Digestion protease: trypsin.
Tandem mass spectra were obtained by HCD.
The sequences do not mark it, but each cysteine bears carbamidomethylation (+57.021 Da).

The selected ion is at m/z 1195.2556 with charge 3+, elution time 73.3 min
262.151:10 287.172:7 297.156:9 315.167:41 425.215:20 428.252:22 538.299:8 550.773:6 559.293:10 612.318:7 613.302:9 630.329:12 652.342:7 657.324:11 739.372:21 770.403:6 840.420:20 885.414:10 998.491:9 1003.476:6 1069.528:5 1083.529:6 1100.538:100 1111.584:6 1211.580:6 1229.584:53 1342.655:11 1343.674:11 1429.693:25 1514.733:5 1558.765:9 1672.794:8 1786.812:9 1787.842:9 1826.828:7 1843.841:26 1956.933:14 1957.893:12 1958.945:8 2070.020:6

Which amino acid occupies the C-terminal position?
Arginine, written R.

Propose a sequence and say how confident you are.
NSLLMAPMPTASTAQILGNNESIEPYTSNIYSR, 0.99

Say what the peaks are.
262.151: y2
287.172: a3
297.156: b3-H2O
315.167: b3
425.215: y3
428.252: b4
538.299: y4
550.773: y9++
559.293: b5
612.318: b6-H2O
613.302: b6-NH3
630.329: b6
652.342: y5
739.372: y6
840.420: y7
885.414: y15-NH3++
1003.476: y8
1100.538: y9
1211.580: y10-H2O
1229.584: y10
1342.655: y11
1429.693: y12
1514.733: b15
1672.794: y14
1786.812: y15
1826.828: y16-NH3
1843.841: y16
1956.933: y17
2070.020: y18

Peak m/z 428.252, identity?
Ion b4 is the peak at m/z 428.252: the first 4 residues (NSLL), charge 1+.